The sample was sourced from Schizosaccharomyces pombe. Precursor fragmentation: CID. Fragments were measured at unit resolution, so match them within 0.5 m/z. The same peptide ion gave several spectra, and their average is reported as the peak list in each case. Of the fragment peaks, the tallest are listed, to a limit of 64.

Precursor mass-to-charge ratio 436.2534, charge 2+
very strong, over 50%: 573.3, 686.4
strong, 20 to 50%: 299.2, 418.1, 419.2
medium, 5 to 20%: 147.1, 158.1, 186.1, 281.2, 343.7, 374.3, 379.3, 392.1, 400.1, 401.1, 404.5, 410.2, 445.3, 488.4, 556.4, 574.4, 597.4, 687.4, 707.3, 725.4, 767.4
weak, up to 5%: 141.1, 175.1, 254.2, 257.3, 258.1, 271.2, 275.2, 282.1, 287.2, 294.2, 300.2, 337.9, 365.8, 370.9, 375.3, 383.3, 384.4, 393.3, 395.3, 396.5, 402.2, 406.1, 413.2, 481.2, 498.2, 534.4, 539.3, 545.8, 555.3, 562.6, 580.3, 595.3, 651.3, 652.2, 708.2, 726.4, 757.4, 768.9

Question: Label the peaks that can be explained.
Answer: 147.1 = y1, 275.2 = y2, 374.3 = y3, 445.3 = y4, 573.3 = y5, 686.4 = y6, 757.4 = y7, 186.1 = b2, 299.2 = b3, 498.2 = b5, 597.4 = b6, 725.4 = b7, 281.2 = b3-H2O, 410.2 = b4-NH3, 580.3 = b6-NH3, 707.3 = b7-H2O, 158.1 = a2, 271.2 = a3, 375.3 = y3 M+1, 574.4 = y5 M+1, 687.4 = y6 M+1, 726.4 = b7 M+1

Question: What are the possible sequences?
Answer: NALQAVQK [99%]

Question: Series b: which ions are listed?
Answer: b2, b3, b5, b6 and b7.